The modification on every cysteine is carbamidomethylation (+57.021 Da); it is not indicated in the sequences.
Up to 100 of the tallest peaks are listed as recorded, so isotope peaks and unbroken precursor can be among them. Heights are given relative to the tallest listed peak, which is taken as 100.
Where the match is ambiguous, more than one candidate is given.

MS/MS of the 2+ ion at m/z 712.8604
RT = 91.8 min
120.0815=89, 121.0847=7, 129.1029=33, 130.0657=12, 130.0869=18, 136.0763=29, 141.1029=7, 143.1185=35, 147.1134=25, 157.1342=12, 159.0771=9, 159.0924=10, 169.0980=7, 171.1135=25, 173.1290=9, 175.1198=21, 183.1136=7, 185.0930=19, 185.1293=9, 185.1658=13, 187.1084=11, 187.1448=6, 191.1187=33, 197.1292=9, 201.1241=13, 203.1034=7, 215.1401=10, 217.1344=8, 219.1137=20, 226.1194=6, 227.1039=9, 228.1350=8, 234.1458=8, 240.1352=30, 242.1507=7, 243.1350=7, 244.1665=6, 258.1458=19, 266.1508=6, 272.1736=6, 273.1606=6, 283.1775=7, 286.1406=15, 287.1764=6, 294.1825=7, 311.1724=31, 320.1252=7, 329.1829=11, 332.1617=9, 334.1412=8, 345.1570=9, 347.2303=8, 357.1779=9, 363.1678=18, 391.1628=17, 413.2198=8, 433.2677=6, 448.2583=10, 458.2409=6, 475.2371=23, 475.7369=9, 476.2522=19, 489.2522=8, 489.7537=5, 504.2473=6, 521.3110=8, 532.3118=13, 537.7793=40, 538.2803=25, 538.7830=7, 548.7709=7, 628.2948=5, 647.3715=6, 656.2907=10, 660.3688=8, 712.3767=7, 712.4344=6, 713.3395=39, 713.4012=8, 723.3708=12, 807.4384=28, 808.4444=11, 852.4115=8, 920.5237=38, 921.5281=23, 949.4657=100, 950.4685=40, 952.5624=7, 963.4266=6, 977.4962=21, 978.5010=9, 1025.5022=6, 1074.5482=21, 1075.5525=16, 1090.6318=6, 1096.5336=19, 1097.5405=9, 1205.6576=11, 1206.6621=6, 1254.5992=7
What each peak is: y1 (147.1134), y2 (294.1825), y4 (521.3110), y6 (723.3708), y7 (852.4115), y8 (949.4657), y8^2 (475.2371), y9 (1096.5336), y9^2 (548.7709), y11 (1254.5992), b2 (171.1135), b3 (258.1458), b4 (329.1829), b5 (476.2522), y1-H2O (129.1029), y1-NH3 (130.0869), b3-H2O (240.1352), b4-H2O (311.1724), b5-H2O (458.2409), a2 (143.1185), a5 (448.2583), internal-PESDNL (656.2907), imm F (120.0815), imm F 13C (121.0847), y8^2 13C (475.7369), y8 13C (950.4685), y9 13C (1097.5405)
Peptide call: GISAFPESDNLFK (confidence 99%)
Formula: C65H97N15O21; Theoretical neutral mass: 1423.6983 Da; Error: +5.5 ppm; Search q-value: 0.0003; From protein: Ubiquitin-conjugating enzyme E2 C (UBE2C, O00762); Protein positions: 49-61; Species: Homo sapiens; Stretches of unproven order: G1-I2, S8-D9, N10-L11

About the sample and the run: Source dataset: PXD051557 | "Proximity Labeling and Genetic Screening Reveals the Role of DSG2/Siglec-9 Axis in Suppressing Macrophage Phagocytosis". organism=Homo sapiens. Experimental condition: strain: A375 melanoma cell line; material: cells; extract: streptavidin enrichment of biotinylated proteins. The protease used was trypsin. Acquisition: HCD on Q Exactive.